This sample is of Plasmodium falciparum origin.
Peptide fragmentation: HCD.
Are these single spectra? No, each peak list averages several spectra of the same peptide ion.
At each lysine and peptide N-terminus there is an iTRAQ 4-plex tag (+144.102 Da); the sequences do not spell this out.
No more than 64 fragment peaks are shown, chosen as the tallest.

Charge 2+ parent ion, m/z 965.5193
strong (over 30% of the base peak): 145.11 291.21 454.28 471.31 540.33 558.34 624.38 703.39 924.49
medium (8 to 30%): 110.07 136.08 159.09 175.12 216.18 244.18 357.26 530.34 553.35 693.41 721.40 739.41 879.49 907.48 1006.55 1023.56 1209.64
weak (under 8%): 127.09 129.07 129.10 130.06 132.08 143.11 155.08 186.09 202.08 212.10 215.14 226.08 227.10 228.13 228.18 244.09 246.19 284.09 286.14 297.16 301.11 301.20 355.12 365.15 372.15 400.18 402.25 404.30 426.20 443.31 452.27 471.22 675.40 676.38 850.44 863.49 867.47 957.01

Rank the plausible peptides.
1. VLNSYWVGQDAVYK (99%)

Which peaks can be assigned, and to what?
* 454.28 = y2+
* 291.21 = y1+
* 624.38 = y4+
* 924.49 = y7+
* 145.11 = cleaved tag
* 558.34 = b4+
* 471.31 = b3+
* 703.39 = b5-H2O+
* 540.33 = b4-H2O+
* 244.18 = b1+
* 136.08 = imm(Y)
* 553.35 = y3+
* 721.40 = b5+
* 907.48 = b6+
* 1023.56 = y8+
* 693.41 = a5+
* 216.18 = a1+
* 739.41 = y5+
* 357.26 = b2+
* 1006.55 = b7+
* 530.34 = a4+
* 1209.64 = y9+
* 879.49 = a6+
* 159.09 = imm(W)
* 443.31 = a3+
* 228.13 = LN internal
* 301.11 = GQD internal
* 957.01 = precursor-NH3++
* 372.15 = GQDA internal
* 867.47 = y6+
* 286.14 = DAV internal
* 186.09 = GQ internal
* 365.15 = NSY internal
* 400.18 = VGQD internal
* 202.08 = NS internal
* 850.44 = y6-NH3+
* 244.09 = QD internal

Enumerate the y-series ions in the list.
y1, y2, y3, y4, y5, y6, y7, y8 and y9.

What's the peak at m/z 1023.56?
The ion observed at m/z 1023.56 is y8+. It represents the last 8 residues (VGQDAVYK), charge 1+.

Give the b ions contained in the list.
b1, b2, b3, b4, b5, b6 and b7.